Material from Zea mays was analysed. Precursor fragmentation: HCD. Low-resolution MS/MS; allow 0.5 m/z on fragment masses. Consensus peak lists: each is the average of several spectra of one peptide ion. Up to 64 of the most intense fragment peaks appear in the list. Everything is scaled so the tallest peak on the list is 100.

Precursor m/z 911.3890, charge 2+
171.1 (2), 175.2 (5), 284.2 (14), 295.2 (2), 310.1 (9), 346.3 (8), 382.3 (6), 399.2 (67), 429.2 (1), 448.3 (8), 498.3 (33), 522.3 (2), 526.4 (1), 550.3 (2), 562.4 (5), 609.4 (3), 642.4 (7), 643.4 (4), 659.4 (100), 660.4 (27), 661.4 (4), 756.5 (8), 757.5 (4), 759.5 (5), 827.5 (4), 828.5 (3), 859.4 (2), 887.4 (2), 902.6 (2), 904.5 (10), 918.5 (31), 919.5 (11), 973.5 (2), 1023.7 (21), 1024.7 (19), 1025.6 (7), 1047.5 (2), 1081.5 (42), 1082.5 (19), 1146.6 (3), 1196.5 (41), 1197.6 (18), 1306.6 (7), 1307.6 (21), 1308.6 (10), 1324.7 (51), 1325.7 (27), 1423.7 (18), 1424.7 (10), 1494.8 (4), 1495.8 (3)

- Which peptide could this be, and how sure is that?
  DPDAVQDYC[+57.0215]VPDTGGGR, near certain, 99%

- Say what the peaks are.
  y1 = 175.2, b3-H2O = 310.1, y4 = 346.3, b4-NH3 = 382.3, b4 = 399.2, b5 = 498.3, y6 = 562.4, b6-NH3 = 609.4, y7-NH3 = 642.4, y7 = 659.4, y7 isotope = 660.4, b8-NH3 = 887.4, prec-H2O^2 = 902.6, b8 = 904.5, y9 = 918.5, y9 isotope = 919.5, b9-NH3 = 1047.5, y10 = 1081.5, y10 isotope = 1082.5, b10-NH3 = 1146.6, y11 = 1196.5, y11 isotope = 1197.6, y12-H2O = 1306.6, y12-NH3 = 1307.6, y12-NH3 isotope = 1308.6, y12 = 1324.7, y12 isotope = 1325.7, y13 = 1423.7, y13 isotope = 1424.7, y14 = 1494.8, y14 isotope = 1495.8

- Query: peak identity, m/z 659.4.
  m/z 659.4 is labelled y7, which refers to the last 7 residues (PDTGGGR), charge 1+.